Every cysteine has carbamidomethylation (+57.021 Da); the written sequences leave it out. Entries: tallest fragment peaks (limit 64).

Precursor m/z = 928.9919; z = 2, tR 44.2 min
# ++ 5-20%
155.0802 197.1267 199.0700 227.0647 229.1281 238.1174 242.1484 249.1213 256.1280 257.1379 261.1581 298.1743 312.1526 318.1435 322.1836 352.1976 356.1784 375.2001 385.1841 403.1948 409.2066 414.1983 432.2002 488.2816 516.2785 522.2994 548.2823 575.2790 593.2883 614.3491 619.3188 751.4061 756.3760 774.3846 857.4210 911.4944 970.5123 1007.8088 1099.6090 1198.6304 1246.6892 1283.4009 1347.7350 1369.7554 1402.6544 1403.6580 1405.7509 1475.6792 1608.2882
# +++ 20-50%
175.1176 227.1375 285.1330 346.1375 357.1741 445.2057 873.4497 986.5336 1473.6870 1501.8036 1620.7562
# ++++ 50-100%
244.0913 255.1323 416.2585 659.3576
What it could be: {"(+26)-VETPGTFILVDHSIFR": "highly likely"}
PTMs: an acetaldehyde adduct on the N-terminus | Calculated monoisotopic mass: 1855.9832 Da | Intensity explained: 44% | Bond coverage: 12 of 15 | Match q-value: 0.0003 | Protein match: Copper-containing nitrite reductase (Fjoh_2418, A5FH74) | Residues: 303-318 | Protein's organism: Flavobacterium johnsoniae | Measured neutral mass: 1855.969 Da | Order taken from the database: V1-E2, P4-G5, S13-I14
Annotation: y1 at 175.1176; a2 at 227.1375; internal TPG-H2O at 238.1174; b2 at 255.1323; internal TPG at 256.1280; y2 at 322.1836; b3 at 356.1784; internal TPGT at 357.1741; internal PGTF at 403.1948; internal PGTFI at 516.2785; y4 at 522.2994; b6-H2O at 593.2883; y5 at 659.3576; y13++ at 751.4061; y6-H2O at 756.3760; y6 at 774.3846; y7 at 873.4497; y8 at 986.5336; y9 at 1099.6090; b11 at 1198.6304; y10 at 1246.6892; y11 at 1347.7350; y13 at 1501.8036

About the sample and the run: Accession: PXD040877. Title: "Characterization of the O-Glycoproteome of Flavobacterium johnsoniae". The biological material was derived from Flavobacterium johnsoniae UW101. Digest: trypsin. The peptides were measured on Orbitrap Fusion Lumos.